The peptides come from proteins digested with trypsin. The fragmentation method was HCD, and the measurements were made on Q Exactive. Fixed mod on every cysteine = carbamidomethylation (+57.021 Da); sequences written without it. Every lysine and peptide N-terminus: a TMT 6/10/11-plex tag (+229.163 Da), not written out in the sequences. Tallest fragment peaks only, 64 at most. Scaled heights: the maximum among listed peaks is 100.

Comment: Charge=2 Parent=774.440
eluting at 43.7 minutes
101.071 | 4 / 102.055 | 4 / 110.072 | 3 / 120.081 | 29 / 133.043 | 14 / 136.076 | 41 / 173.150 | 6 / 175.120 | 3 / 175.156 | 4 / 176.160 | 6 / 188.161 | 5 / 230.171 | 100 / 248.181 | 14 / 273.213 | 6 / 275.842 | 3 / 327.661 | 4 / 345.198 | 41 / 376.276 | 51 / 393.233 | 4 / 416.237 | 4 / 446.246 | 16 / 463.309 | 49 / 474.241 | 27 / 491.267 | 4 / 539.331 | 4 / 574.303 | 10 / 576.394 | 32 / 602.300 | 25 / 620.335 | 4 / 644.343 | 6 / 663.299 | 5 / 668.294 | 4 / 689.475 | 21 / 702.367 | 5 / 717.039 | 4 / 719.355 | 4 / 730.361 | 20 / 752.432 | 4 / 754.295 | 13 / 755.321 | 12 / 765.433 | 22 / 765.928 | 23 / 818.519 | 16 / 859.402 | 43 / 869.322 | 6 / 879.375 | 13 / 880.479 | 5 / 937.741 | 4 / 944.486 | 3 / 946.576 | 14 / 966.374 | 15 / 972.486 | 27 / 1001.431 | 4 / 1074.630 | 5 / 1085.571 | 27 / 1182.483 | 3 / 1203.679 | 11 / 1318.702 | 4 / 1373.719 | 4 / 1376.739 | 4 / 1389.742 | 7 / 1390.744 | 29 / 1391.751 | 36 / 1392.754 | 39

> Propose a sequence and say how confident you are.
1. DEQQEILSK: 0.99

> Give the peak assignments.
[(230.171, "cleaved tag"), (376.276, "y1"), (463.309, "y2"), (859.402, "b5"), (345.198, "b1"), (576.394, "y3"), (972.486, "b6"), (474.241, "b2"), (1085.571, "b7"), (602.300, "b3"), (765.928, "precursor-17^2+"), (765.433, "precursor-18^2+"), (689.475, "y4"), (730.361, "b4"), (818.519, "y5"), (446.246, "a2"), (946.576, "y6"), (1203.679, "y8"), (574.303, "a3"), (1074.630, "y7"), (702.367, "a4"), (101.071, "immonium Q"), (102.055, "immonium E"), (944.486, "a6")]

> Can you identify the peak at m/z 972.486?
That's b6 at m/z 972.486, in other words the first 6 residues (DEQQEI), charge 1+.

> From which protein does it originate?
Cyclin-G-associated kinase (GAK, A0A669AWT2), residues 748 to 756.